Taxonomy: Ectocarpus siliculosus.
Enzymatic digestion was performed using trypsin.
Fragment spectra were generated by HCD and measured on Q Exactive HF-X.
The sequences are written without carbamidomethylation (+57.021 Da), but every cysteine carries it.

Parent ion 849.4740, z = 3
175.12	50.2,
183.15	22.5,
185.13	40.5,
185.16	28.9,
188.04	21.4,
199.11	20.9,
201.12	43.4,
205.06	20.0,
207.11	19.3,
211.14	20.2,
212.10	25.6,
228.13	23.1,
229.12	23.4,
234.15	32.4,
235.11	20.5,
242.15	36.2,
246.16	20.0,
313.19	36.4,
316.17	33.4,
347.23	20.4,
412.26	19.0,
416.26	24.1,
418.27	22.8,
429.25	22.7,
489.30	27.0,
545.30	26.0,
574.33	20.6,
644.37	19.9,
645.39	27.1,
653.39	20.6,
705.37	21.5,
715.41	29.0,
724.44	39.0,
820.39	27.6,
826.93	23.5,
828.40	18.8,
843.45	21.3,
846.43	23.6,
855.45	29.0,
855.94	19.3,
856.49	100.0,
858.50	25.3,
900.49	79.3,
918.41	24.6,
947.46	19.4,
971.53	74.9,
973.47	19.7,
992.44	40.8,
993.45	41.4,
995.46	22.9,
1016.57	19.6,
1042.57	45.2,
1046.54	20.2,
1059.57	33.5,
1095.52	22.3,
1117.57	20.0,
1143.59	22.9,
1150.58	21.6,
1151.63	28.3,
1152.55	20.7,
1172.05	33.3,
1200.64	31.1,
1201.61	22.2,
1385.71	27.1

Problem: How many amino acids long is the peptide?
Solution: Number of residues: 29.

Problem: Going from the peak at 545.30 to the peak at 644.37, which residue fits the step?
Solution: gap=99.07; residue=valine (V); residue mass=99.07

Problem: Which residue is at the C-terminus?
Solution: Arginine, written R.

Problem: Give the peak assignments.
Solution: y1 = 175.12, GPG internal = 212.10, AVG internal = 228.13, b3 = 242.15, y2 = 246.16, b4 = 313.19, b5 = 412.26, y4 = 416.26, y5 = 545.30, y6 = 644.37, b8 = 653.39, y7 = 715.41, b9 = 724.44, y18^2+ = 826.93, y8 = 843.45, y19^2+ = 855.45, y9 = 900.49, y10 = 971.53, y11 = 1042.57, y24-NH3^2+ = 1059.57, y13 = 1200.64, y15 = 1385.71

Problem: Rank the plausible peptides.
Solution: AGLAVGLAAIGPGIGQGTAAGQAVEGIAR [99%]

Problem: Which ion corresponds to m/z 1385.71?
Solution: The identity of the m/z 1385.71 peak is y15: the last 15 residues (GQGTAAGQAVEGIAR), charge 1+.

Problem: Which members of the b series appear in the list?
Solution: b3, b4, b5, b8 and b9.

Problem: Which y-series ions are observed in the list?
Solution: y1, y2, y4, y5, y6, y7, y8, y9, y10, y11, y13, y15, y18 and y19.